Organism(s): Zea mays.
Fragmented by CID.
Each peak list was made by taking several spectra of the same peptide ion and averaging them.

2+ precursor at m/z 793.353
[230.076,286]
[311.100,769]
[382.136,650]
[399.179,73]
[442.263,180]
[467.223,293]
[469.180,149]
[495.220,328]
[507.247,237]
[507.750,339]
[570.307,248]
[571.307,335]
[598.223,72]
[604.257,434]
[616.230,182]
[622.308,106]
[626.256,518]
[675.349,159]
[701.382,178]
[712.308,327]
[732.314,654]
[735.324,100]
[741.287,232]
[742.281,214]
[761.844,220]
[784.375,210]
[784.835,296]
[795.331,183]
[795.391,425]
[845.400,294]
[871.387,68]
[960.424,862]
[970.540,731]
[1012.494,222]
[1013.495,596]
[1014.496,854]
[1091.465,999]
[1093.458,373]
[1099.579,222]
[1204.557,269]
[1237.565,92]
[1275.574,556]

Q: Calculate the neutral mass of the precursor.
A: By the relation M = (m/z − 1.00728) × 2, M is 1584.691 Da.

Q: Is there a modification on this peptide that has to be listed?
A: The answer is yes: oxidation on M2.

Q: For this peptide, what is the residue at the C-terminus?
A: Arginine, R.

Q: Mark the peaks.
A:
y5	604.257
y6	732.314
y7	845.400
y8	960.424
y9	1091.465
y10	1204.557
y11	1275.574
b2	311.100
b3	382.136
b4	495.220
b5	626.256
b6	741.287
b9-H2O	1093.458
a4	467.223
precursor-NH3^2	784.835
b6+i	742.281

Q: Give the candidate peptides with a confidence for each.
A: YM[Oxidation]ALMDLQEGNER
Estimated confidence: very high

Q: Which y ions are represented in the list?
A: y5, y6, y7, y8, y9, y10 and y11.